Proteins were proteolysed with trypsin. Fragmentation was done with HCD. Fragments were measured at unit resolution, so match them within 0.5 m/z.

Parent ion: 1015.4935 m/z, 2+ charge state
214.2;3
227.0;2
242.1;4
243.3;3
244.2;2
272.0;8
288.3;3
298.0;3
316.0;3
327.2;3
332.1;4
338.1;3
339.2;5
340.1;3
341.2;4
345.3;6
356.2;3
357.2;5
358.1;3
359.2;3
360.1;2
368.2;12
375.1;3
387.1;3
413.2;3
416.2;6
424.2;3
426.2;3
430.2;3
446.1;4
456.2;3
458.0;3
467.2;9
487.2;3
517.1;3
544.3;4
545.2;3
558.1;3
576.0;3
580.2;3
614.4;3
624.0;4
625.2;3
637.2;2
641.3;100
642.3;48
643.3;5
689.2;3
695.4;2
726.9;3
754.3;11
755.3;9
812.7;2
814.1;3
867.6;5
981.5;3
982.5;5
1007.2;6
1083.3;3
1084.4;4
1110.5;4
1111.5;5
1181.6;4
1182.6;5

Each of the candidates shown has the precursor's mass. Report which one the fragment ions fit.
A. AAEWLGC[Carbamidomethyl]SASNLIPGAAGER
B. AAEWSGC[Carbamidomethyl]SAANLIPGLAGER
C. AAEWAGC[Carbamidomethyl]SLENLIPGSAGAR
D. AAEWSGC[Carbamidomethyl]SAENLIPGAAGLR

Option D.

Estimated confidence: 99%
Explained peaks: {"y7": 641.3, "y7 13C": 642.3, "y8": 754.3, "b3": 272.0, "y4": 416.2, "y3": 345.3, "y9": 867.6, "y12": 1181.6, "y11": 1110.5, "y6": 544.3, "b4": 458.0, "y10": 981.5, "y5": 487.2, "a4": 430.2, "y3-18": 327.2, "a5": 517.1, "y2": 288.3}